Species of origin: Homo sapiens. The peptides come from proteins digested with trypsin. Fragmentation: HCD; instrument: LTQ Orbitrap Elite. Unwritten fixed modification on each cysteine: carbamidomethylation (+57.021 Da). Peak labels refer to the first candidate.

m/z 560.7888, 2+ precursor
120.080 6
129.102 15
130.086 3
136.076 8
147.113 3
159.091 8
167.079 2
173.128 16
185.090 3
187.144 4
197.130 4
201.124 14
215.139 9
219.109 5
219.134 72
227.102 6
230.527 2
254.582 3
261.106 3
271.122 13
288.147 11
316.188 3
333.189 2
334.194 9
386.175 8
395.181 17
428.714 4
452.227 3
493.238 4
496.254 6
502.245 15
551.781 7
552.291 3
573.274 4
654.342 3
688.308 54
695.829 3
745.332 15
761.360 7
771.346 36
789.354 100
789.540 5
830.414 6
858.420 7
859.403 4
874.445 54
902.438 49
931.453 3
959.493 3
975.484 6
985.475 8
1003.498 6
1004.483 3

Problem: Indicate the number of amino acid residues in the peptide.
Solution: The peptide is 10 residues long.

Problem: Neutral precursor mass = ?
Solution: 1119.563 Da, found by subtracting 1.00728 from the m/z and multiplying the difference by 2.

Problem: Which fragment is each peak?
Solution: 219.13 y2, 288.15 b2, 573.27 b5, 688.31 b6, 789.35 b7, 395.18 b7++, 902.44 b8, 1003.50 b9, 502.25 b9++, 201.12 y2-H2O, 271.12 b2-NH3, 771.35 b7-H2O, 386.18 b7-H2O++, 985.48 b9-H2O, 493.24 b9-H2O++, 761.36 a7, 874.45 a8, 975.48 a9, 551.78 parent-H2O++, 167.08 internal PS-H2O, 185.09 internal PS, 187.14 internal TI-CO, 197.13 internal TI-H2O, 215.14 internal TI, 316.19 internal TIT

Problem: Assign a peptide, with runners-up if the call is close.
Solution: MRPSTDTITV - very strong, 99%